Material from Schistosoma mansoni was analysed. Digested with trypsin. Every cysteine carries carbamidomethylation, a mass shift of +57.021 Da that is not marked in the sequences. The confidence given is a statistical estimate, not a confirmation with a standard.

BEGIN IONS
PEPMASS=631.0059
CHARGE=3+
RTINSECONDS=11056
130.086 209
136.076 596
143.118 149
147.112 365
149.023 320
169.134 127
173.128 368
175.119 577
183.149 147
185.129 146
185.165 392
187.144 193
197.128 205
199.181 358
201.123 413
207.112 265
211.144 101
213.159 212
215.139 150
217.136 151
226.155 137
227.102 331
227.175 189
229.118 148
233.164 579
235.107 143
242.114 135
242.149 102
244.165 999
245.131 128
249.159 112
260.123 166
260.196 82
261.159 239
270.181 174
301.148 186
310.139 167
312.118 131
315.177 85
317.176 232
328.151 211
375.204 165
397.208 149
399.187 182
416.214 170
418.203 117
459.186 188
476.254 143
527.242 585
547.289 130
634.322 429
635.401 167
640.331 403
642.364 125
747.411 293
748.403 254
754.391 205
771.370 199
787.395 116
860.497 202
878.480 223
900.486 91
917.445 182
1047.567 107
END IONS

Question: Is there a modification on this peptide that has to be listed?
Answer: No modifications to list.

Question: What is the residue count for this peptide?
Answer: 17 residues.

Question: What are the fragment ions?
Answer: y1 = 147.11; y2 = 244.17; y3 = 375.20; y4 = 476.25; y5 = 547.29; y6 = 634.32; y7 = 747.41; y8 = 860.50; b2 = 261.16; b7 = 787.40; b8 = 900.49; y1-17 = 130.09; y2-18 = 226.16; a2 = 233.16; internal-SAT-18 = 242.11; internal-SAT = 260.12; internal-TAQ = 301.15; internal-PET-18 = 310.14; internal-PET = 328.15; internal-PETA = 399.19; internal-PETAQ = 527.24; internal-PETAQI = 640.33

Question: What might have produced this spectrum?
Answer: FLPETAQIMLLSATMPK
Match probability: 99%

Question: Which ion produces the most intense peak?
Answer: It is y2 at m/z 244.165: the last 2 residues (PK), charge 1+.

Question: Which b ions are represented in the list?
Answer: b2, b7 and b8.

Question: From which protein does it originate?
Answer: RNA helicase (G4LXB6), residues 188 to 204.